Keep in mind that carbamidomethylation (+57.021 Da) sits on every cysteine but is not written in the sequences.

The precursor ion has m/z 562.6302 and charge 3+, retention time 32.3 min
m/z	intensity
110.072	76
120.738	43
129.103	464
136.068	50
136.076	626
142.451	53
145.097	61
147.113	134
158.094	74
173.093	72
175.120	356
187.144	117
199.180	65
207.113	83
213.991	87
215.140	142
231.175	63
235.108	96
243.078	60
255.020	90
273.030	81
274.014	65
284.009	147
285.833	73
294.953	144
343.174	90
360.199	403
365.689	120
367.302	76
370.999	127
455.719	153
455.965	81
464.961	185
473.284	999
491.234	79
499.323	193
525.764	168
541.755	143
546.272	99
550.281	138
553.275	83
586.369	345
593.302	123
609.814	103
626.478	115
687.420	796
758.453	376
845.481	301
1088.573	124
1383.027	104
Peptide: (+42.01)-YAGHKNQSATLLGQR (confidence 0.98)
Modifications: acetylation on the N-terminus
Precursor error: +2.5 ppm
Matched intensity: 57%
Bonds covered: 7 of 14
Neutral mass: 1684.869 Da
Annotation: H immonium at 110.072, Y immonium at 136.076, internal AT-CO at 145.097, y1-NH3 at 158.094, internal AT at 173.093, y1 at 175.120, internal TL-CO at 187.144, internal TL at 215.140, y3-NH3 at 343.174, y3 at 360.199, y4 at 473.284, b9-H2O²⁺ at 491.234, b10-H2O²⁺ at 541.755, y5 at 586.369, y6 at 687.420, y7 at 758.453, y8 at 845.481

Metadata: In terms of species, the sample is from Homo sapiens. Protease for the digest: trypsin. The fragments were produced by HCD.